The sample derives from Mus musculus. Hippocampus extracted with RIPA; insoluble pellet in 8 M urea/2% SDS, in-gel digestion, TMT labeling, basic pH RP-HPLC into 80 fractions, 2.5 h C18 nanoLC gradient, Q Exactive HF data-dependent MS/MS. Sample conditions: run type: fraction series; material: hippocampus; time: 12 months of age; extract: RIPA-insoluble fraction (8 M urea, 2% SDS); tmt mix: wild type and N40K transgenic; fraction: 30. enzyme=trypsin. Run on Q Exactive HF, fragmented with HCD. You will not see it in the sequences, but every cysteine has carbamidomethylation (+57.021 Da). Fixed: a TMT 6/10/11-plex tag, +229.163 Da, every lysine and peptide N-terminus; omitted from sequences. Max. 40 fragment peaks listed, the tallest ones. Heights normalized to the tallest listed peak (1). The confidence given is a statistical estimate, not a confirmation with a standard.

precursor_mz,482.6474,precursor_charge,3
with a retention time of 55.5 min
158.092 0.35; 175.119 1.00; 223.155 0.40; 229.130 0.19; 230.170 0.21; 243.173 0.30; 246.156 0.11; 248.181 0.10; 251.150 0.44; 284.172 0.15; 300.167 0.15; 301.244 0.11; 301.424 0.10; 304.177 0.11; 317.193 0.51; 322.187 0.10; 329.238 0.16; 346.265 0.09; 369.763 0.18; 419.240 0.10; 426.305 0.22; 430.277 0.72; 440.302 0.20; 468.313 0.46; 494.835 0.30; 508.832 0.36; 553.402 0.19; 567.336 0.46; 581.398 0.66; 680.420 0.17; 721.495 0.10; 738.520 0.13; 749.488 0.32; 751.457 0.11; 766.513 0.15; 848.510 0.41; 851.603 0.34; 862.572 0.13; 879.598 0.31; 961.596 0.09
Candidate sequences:
#1 VRLPALHIAAR (confidence 0.99)
Mods: only the fixed ones; Formula: C63[13C]4H117N20[15N]O14; Monoisotopic mass: 1444.9193 Da; Intensity explained: 87%; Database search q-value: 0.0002
Fragment matches:
- 158.092: y1-NH3
- 175.119: y1
- 223.155: internal LH-CO
- 229.130: y2-NH3
- 230.170: cleaved tag
- 243.173: b2^2
- 246.156: y2
- 251.150: internal LH
- 284.172: y5^2
- 300.167: y3-NH3
- 301.244: a1
- 317.193: y3
- 322.187: internal ALH
- 329.238: b1
- 419.240: internal PALH
- 430.277: y4
- 440.302: b6^2
- 468.313: b2-NH3
- 508.832: b7^2
- 567.336: y5
- 581.398: b3-NH3
- 680.420: y6
- 738.520: a5
- 749.488: b5-NH3
- 751.457: y7
- 766.513: b5
- 848.510: y8
- 851.603: a6
- 862.572: b6-NH3
- 879.598: b6
- 961.596: y9